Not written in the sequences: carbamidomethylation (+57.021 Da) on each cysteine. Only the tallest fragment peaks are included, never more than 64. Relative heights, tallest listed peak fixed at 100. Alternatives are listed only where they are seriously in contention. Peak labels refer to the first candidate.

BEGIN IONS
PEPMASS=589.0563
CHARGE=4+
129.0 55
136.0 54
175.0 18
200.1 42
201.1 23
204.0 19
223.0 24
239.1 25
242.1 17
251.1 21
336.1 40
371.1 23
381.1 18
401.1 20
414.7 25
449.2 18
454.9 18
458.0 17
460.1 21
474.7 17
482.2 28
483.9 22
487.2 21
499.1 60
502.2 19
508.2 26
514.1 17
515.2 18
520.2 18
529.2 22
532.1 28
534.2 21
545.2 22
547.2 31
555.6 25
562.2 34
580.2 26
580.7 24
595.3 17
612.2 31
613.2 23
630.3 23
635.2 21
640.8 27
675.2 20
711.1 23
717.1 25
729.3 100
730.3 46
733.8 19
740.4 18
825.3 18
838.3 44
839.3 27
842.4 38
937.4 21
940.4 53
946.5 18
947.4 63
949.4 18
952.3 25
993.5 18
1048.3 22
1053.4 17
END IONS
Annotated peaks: {"204.0": "y2 +GK", "562.2": "y5 +DDK", "675.2": "y6 +L", "838.3": "y7 +Y", "937.4": "y8 +V", "242.1": "b2 +KL", "371.1": "b3 +E", "499.1": "b4 +Q", "612.2": "b5 +L", "740.4": "b6 +Q", "580.7": "b9++ +EQY", "129.0": "y1-H2O", "545.2": "y5-NH3", "482.2": "b4-NH3", "595.3": "b5-NH3", "136.0": "imm. Y", "839.3": "y7 13C"}
First choice: KLEQLQEQYQQVYLDDKGK (99%)
Mods: none
Elemental formula: C104H165N27O35
Share of listed intensity explained: 29%
Cleavages seen: 11 of 18
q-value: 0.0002
From protein: Succinate dehydrogenase flavoprotein subunit (Tery_2474, Q111Z1)
Residues: 476-494
Protein's organism: Trichodesmium erythraeum
Measured neutral mass: 2352.196 Da
Order not fixed by the main ion series: K1-L2, E7-Y9, D15-K17, G18-K19

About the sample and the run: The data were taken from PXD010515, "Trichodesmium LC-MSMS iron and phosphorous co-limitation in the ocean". Sample species: Trichodesmium erythraeum IMS101. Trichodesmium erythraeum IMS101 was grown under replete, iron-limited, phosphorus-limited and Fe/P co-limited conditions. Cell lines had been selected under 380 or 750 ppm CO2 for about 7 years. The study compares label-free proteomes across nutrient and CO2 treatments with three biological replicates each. Conditions of this sample: strain: IMS101. The sample was digested using trypsin. Which instrument? Orbitrap Fusion. Fragments were measured at unit resolution, so match them within 0.5 m/z.